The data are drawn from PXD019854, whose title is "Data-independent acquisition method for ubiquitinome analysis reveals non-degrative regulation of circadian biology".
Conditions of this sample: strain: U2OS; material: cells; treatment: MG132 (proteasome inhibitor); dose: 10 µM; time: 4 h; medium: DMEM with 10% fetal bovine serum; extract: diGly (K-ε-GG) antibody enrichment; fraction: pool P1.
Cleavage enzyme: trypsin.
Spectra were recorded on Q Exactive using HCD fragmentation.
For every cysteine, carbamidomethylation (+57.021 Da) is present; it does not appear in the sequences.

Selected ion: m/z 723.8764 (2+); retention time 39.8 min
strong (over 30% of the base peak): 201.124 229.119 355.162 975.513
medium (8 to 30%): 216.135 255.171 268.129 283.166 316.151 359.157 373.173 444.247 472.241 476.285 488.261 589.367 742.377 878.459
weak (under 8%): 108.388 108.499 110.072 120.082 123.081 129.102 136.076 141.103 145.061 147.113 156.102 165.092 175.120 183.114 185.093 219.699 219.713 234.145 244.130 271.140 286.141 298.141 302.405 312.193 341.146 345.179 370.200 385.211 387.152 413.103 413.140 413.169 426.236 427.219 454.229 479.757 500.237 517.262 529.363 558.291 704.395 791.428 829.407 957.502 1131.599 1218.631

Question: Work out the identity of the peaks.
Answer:
m/z 147.113: y1
m/z 234.145: y2
m/z 476.285: y3
m/z 589.367: y4
m/z 704.395: y5
m/z 791.428: y6
m/z 878.459: y7
m/z 975.513: y8
m/z 488.261: y8++
m/z 1131.599: y10
m/z 1218.631: y11
m/z 229.119: b2
m/z 316.151: b3
m/z 373.173: b4
m/z 472.241: b5
m/z 129.102: y1-H2O
m/z 216.135: y2-H2O
m/z 957.502: y8-H2O
m/z 298.141: b3-H2O
m/z 355.162: b4-H2O
m/z 454.229: b5-H2O
m/z 201.124: a2
m/z 345.179: a4
m/z 444.247: a5
m/z 145.061: internal SG
m/z 185.093: internal PS
m/z 244.130: internal SGV
m/z 387.152: internal PSSD
m/z 500.237: internal PSSDL
m/z 558.291: internal SDLK[GG]
m/z 742.377: internal PSSDLK[GG]

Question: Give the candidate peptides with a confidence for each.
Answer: DISGVPSSDLK[GG]SK
Estimated confidence: 99%

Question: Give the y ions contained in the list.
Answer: y1, y2, y3, y4, y5, y6, y7, y8, y10 and y11.

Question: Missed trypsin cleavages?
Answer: Missed cleavages: none.

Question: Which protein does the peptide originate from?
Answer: Zinc finger protein 69 homolog B (ZFP69B, Q9UJL9), residues 138 to 150.

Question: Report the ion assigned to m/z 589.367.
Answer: That's y4 at m/z 589.367, in other words the last 4 residues (LKSK), charge 1+.